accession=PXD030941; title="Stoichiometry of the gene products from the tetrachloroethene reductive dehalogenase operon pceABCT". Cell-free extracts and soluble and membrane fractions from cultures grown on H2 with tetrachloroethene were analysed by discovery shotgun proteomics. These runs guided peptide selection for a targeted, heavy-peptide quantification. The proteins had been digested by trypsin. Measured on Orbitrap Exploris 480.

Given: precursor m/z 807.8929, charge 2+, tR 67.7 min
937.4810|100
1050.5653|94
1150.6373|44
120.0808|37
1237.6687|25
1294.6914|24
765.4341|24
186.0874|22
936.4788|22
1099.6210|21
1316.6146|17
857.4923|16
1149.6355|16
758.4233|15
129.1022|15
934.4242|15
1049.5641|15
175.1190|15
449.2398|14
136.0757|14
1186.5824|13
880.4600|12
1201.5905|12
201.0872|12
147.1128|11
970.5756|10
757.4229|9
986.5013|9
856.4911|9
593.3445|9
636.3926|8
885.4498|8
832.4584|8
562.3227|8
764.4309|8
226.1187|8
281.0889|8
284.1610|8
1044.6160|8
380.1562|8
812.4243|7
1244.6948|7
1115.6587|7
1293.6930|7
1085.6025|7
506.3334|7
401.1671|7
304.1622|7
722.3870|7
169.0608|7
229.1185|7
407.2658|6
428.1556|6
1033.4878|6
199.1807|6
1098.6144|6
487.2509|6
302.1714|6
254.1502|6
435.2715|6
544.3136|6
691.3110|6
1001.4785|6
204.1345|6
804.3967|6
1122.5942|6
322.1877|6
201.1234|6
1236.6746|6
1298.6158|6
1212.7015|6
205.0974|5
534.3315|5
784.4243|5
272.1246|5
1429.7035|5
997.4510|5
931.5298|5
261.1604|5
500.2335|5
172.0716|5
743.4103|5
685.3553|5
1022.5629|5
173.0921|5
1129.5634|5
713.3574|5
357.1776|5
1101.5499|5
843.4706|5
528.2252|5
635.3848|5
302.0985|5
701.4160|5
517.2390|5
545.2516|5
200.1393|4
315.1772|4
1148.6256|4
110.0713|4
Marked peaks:
147.1128 → y1
407.2658 → y3
593.3445 → y4
722.3870 → y5
885.4498 → y6
986.5013 → y7
1201.5905 → y9
1316.6146 → y10
1429.7035 → y11
186.0874 → b2
129.1022 → y1-H2O
1298.6158 → y10-H2O
169.0608 → b2-NH3
120.0808 → immonium F
136.0757 → immonium Y
Peptide matches:
1. ANLDTNTYEWFIK [high]
Chemical formula: C75H107N17O23
Calculated mass: 1613.7726 Da
Error: -0.8 ppm
Intensity explained: 17%
Bond coverage: 9 of 12
Precursor neutral mass: 1613.771 Da